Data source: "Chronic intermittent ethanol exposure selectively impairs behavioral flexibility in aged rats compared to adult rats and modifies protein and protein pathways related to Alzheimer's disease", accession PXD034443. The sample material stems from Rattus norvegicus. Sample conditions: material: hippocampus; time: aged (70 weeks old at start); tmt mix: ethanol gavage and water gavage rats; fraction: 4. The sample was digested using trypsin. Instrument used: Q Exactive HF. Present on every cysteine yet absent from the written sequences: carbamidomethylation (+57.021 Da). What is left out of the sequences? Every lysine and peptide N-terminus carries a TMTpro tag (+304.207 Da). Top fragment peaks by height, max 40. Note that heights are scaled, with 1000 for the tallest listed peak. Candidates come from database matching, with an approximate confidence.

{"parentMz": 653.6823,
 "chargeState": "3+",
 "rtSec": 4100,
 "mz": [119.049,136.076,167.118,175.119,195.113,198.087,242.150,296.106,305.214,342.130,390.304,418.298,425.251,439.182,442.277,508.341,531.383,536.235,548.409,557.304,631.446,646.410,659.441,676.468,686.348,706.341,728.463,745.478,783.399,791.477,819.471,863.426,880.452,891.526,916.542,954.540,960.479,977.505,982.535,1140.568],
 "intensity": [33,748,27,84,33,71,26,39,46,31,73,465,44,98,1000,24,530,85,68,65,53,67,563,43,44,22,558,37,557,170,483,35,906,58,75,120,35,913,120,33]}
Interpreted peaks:
- y1, 175.119
- y4, 442.277
- y5, 557.304
- y6, 686.348
- y7, 783.399
- y8, 880.452
- y9, 977.505
- y10, 1140.568
- b1, 418.298
- b2, 531.383
- b3, 659.441
- b4, 819.471
- b5, 982.535
- y4-NH3, 425.251
- y8-NH3, 863.426
- y9-NH3, 960.479
- a1, 390.304
- a3, 631.446
- a4, 791.477
- a5, 954.540
- int. PP-CO, 167.118
- int. PP, 195.113
- int. LQ, 242.150
- int. PED, 342.130
- int. PPED, 439.182
- int. PPPED, 536.235
- imm(Y), 136.076
- cleaved tag, 305.214
Putative IDs:
- LLQCYPPPEDPAVR 99%
Modifications: only the fixed ones; Mass error: -0.3 ppm; Intensity explained: 87%; Cleavages seen: 11 of 13; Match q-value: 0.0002; Organism: Rattus norvegicus; Measured neutral mass: 1958.025 Da; Order not shown by the fragments: P11-V13